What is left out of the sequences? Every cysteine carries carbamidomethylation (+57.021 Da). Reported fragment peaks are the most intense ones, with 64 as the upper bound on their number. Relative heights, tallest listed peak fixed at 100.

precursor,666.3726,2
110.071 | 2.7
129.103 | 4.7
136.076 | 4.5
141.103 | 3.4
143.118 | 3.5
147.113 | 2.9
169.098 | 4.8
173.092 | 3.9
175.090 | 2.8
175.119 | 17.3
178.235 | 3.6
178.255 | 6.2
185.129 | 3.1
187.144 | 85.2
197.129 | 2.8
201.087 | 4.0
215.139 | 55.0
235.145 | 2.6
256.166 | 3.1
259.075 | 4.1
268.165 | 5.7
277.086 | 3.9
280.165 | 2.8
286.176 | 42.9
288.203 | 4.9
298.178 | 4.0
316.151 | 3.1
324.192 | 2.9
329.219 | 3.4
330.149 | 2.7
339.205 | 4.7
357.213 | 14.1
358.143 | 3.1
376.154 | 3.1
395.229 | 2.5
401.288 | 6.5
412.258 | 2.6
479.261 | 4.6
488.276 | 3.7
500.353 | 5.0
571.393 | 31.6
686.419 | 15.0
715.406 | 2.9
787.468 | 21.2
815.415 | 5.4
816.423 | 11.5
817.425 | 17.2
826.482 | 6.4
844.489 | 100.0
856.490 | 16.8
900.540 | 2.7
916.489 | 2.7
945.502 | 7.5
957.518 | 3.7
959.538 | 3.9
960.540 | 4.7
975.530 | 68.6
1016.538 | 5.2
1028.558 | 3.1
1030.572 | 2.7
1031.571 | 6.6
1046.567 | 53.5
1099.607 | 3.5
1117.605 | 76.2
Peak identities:
y1+ +R	175.119
y2+ +I	288.203
y3+ +I	401.288
y4+ +V	500.353
y5+ +A	571.393
y6+ +D	686.419
y7+ +T	787.468
y8+ +G	844.489
y9+ +M	975.530
y10+ +A	1046.567
y11+ +A	1117.605
b2+ +TL	215.139
b3+ +A	286.176
b4+ +A	357.213
y8-H2O+	826.482
y9-H2O+	957.518
y9-H2O++	479.261
y10-H2O+	1028.558
b2-H2O+	197.129
b3-H2O+	268.165
b4-H2O+	339.205
a2+	187.144
a4+	329.219
int(LA)	185.129
int(LAA)	256.166
Peptide: TLAAMGTDAVIIR, probability 99%
Modifications: none
Molecular formula: C57H102N16O18S
Calculated mass: 1330.7279 Da
Precursor error: +2.1 ppm
Bond coverage: 11 of 12
Protein: Aspartate carbamoyltransferase catalytic subunit (pyrB, Q2RK43)
Residues: 96-108
Species: Moorella thermoacetica
Order taken from the database: T1-L2

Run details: Species of origin: Moorella thermoacetica ATCC 39073. Enzyme: trypsin. MS/MS on Orbitrap Fusion Lumos, fragmentation by HCD.